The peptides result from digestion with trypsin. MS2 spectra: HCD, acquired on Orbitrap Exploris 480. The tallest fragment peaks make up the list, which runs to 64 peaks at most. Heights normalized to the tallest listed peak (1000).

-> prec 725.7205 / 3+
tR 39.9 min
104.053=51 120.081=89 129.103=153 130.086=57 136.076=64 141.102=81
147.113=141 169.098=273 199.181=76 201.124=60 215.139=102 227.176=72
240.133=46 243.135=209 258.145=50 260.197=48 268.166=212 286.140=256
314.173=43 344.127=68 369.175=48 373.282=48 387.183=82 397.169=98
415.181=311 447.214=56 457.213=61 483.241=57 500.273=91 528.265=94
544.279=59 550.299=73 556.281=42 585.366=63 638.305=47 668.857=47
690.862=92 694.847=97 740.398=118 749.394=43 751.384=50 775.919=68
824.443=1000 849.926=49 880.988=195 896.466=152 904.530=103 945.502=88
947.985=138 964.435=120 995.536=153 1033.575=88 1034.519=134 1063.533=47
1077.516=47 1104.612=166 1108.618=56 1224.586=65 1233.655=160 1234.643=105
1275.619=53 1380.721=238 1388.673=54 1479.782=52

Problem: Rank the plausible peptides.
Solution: GDIELPAVFEAEYRPDLIK
Confidence: firm

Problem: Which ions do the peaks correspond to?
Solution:
147.113 → y1
260.197 → y2
373.282 → y3
585.366 → y5
904.530 → y7
1033.575 → y8
1104.612 → y9
1233.655 → y10
1380.721 → y11
690.862 → y11(2+)
1479.782 → y12
740.398 → y12(2+)
775.919 → y13(2+)
824.443 → y14(2+)
880.988 → y15(2+)
945.502 → y16(2+)
286.140 → b3
415.181 → b4
528.265 → b5
129.103 → y1-H2O
130.086 → y1-NH3
397.169 → b4-H2O
258.145 → a3
500.273 → a5
141.102 → internal PA-CO
169.098 → internal PA
199.181 → internal LI-CO
215.139 → internal IE-CO
227.176 → internal LI
243.135 → internal IE
268.166 → internal PAV
544.279 → internal PAVFE
120.081 → Imm-F
136.076 → Imm-Y

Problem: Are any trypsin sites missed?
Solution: No site was missed.

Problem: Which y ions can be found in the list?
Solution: y1, y2, y3, y5, y7, y8, y9, y10, y11, y12, y13, y14, y15 and y16.

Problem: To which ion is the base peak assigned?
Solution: That peak, m/z 824.443, is y14(2+): the last 14 residues (PAVFEAEYRPDLIK), charge 2+.